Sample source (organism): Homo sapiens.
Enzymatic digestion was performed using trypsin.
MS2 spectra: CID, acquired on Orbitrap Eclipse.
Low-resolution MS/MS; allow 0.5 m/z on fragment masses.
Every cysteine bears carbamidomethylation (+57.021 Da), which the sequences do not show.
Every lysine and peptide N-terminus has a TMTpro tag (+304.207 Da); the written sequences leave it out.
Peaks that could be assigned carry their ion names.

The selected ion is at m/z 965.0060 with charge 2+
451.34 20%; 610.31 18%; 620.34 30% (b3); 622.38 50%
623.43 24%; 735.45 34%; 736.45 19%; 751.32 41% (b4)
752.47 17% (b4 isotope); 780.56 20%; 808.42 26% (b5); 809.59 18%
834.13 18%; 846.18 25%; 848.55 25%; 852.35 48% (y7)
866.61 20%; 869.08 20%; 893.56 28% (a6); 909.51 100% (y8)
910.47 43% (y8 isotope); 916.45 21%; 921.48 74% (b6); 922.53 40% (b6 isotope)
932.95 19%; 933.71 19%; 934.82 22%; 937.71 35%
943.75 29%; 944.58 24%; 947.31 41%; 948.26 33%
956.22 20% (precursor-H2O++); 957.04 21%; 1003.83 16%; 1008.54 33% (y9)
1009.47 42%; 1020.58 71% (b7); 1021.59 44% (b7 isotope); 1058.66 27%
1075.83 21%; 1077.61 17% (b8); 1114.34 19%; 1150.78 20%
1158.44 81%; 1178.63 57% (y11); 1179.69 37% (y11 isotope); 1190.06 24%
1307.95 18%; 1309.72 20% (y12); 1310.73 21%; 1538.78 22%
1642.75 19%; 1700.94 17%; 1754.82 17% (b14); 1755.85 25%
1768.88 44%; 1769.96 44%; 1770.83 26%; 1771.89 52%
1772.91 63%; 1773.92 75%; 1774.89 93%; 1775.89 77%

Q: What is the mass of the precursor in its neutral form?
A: 1927.997 Da, which is the difference m/z − 1.00728 multiplied by 2.

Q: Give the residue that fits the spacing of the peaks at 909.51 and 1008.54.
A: The spacing of 99.03 matches valine (V), whose residue mass is 99.07.

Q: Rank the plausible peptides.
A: SNNMGIVGGFTQMIR
Confidence: firm